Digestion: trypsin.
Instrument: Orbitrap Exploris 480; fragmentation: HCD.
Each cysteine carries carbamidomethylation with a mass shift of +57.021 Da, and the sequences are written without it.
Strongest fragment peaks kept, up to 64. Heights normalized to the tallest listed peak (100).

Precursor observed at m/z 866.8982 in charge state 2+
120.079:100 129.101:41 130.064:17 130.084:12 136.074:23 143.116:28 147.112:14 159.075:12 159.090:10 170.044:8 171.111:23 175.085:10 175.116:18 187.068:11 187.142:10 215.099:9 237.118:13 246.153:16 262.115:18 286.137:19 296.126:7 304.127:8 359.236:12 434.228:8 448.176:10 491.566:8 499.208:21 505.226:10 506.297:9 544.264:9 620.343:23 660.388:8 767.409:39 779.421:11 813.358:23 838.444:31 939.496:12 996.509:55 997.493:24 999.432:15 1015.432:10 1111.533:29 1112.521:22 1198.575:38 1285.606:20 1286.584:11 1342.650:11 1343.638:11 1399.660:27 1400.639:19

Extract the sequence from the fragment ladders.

The precursor is at m/z 866.8982, its charge is 2+, and its neutral mass is 1731.782 Da.

Starting from water plus a proton (19.018), the y series reads from the C-terminus:
y1 175.116: +156.098 = R
y2 246.153: +71.037 = A
y3 359.236: +113.083 = L/I
y4 506.297: +147.061 = F
y5 620.343: +114.046 = N
y6 767.409: +147.066 = F
y7 838.444: +71.035 = A
y8 939.496: +101.052 = T
y9 996.509: +57.013 = G
y10 1111.533: +115.024 = D
y11 1198.575: +87.042 = S
y12 1285.606: +87.031 = S
y ion 1399.660: +114.054 = tentatively N, or G + G
Delta mass, final y ion to intact peptide (MH+): 333.13 = a gap that may be F + W, or M(+15.99) + W (this step gives no order)

b ladder as read from the N-terminus, with a proton (1.007) as the base:
b ion 187.068: +186.061 = a gap that may be W, or A + D, or E + G (this step gives no order)
b ion 448.176: +261.108 = a gap that may be F + N (this step gives no order)

Across the two ladders, b 187.068 to the complement of y 1399.660: 147.07 = F

Sequence with mass gaps: (186.061 Da)F(114.054 Da)SSDGTAFNFLAR. L stands for leucine or isoleucine, which have the same mass.

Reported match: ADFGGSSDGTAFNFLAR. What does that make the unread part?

The gap of 186.061 is AD, calculated 186.064.
The gap of 114.054 is GG, calculated 114.043.
Whole peptide: calculated 1731.785 Da, measured 1731.782.

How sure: near certain, 99%
Fragment annotation:
| m/z | ion |
|---|---|
| 120.079 | Imm-F |
| 159.075 | a_2+ |
| 175.116 | y_1+ |
| 187.068 | b_2+ |
| 246.153 | y_2+ |
| 262.115 | int(FN) |
| 359.236 | y_3+ |
| 448.176 | b_5+ |
| 506.297 | y_4+ |
| 620.343 | y_5+ |
| 767.409 | y_6+ |
| 838.444 | y_7+ |
| 939.496 | y_8+ |
| 996.509 | y_9+ |
| 1111.533 | y_10+ |
| 1198.575 | y_11+ |
| 1285.606 | y_12+ |
| 1399.660 | y_14+ |